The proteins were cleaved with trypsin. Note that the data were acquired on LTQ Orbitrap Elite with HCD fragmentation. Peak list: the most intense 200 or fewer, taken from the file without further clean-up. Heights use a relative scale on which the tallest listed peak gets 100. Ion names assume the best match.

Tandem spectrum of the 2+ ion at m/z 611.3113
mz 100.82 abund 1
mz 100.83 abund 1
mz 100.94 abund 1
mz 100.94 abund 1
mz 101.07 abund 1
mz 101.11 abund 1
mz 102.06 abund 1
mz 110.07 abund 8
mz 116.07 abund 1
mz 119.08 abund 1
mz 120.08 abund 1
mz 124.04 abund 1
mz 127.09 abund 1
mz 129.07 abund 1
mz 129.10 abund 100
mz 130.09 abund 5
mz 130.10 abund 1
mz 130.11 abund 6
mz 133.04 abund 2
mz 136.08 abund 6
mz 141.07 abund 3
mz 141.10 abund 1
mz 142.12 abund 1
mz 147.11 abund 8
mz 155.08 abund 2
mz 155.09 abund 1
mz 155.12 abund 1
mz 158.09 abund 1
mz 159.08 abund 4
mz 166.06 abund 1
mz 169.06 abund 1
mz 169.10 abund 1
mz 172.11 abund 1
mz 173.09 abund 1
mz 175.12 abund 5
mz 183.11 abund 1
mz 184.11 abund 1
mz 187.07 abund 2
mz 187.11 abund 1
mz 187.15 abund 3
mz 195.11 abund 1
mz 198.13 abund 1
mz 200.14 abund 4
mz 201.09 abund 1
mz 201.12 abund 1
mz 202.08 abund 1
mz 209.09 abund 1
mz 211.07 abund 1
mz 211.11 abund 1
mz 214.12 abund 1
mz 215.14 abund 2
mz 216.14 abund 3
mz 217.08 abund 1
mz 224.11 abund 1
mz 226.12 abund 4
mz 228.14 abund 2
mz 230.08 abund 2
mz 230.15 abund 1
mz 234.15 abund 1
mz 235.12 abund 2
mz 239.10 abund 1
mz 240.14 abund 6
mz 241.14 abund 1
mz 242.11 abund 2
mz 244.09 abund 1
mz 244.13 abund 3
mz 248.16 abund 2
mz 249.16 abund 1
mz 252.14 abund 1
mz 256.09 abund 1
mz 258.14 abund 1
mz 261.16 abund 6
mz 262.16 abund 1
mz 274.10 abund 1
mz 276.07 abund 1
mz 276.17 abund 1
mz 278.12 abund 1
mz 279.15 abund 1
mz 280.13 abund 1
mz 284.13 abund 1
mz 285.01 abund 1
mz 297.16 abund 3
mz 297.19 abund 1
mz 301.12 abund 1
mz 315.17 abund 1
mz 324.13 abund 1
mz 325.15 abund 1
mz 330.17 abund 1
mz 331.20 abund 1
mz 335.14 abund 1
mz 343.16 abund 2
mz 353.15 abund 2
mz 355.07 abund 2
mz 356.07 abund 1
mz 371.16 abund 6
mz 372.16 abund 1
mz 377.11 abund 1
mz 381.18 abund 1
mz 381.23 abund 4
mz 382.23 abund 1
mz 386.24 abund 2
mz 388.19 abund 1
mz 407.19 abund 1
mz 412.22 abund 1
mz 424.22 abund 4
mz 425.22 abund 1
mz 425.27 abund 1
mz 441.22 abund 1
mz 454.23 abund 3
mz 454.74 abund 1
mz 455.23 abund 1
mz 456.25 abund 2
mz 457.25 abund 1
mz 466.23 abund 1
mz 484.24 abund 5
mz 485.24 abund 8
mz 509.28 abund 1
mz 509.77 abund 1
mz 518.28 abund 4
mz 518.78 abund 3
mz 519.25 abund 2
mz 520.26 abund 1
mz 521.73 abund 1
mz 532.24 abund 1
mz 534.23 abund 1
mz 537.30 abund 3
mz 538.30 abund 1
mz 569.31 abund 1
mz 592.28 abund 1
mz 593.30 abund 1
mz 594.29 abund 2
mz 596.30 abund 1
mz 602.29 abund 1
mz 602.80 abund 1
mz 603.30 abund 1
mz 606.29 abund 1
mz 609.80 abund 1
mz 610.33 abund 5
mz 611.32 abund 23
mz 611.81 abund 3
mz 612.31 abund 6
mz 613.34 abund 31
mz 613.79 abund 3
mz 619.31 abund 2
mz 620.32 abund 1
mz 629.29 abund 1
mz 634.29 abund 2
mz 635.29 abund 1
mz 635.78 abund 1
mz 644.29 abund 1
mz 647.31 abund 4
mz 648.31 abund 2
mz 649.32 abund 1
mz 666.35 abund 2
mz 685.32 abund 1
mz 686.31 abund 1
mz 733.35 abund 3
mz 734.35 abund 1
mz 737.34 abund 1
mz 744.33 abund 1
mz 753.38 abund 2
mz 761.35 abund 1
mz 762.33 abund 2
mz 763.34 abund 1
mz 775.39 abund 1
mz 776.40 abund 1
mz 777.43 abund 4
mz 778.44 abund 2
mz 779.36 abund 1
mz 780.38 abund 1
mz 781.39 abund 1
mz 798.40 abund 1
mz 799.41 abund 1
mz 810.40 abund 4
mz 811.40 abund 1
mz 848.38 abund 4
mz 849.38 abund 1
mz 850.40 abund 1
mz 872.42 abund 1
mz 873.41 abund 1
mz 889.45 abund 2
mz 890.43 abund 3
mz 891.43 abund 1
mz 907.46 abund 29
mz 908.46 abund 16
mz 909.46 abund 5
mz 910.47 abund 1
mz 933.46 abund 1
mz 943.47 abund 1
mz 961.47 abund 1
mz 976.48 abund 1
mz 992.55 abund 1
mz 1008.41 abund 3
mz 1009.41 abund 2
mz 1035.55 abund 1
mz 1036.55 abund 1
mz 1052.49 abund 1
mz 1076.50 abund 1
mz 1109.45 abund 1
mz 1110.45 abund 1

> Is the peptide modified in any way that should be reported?
None to report.

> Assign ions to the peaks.
129.10 y1-H2O, 907.46 y8, 611.32 parent²⁺, 908.46 y8+i, 147.11 y1, 136.08 Y immonium, 261.16 y2, 371.16 internal PGSE, 130.11 y1-H2O+i, 130.09 y1-NH3, 484.24 internal PGSEL, 909.46 y8+2i, 647.31 internal PGSELY, 424.22 y3, 518.28 y9²⁺, 226.12 b5-H2O²⁺, 159.08 a2, 810.40 y7, 890.43 y8-NH3, 297.16 b3-H2O, 518.78 y9²⁺+i, 244.13 y2-NH3, 454.23 y8²⁺, 537.30 y4, 889.45 y8-H2O, 343.16 b7²⁺, 666.35 y5, 187.07 b2, 242.11 internal PGS, 753.38 y6, 648.31 internal PGSELY+i, 315.17 b3, 102.06 E immonium, 891.43 y8-NH3+i, 811.40 y7+i, 685.32 b7, 454.74 y8²⁺+i, 1035.55 y9, 798.40 b8, 910.47 y8+3i, 372.16 internal PGSE+i, 961.47 b9, 101.11 K immonium, 274.10 internal GSE, 330.17 internal SEL, 412.22 b4, 538.30 y4+i, 509.77 y9-NH3²⁺, 425.22 y3+i, 169.06 b2-H2O, 1036.55 y9+i, 455.23 y8²⁺+2i, 224.11 internal PGS-H2O, 407.19 y3-NH3, 509.28 y9-H2O²⁺, 256.09 internal GSE-H2O

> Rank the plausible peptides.
GEKPGSELYNK
Chance of being right: 99%
Another precursor seems to contribute: ITC[Carbamidomethyl]DVDNETR/2 at m/z 611.78, with 175.12 y1, 215.14 b2, 276.17 y2, 519.25 y4, 733.35 y6, 848.38 y7, 1008.41 y8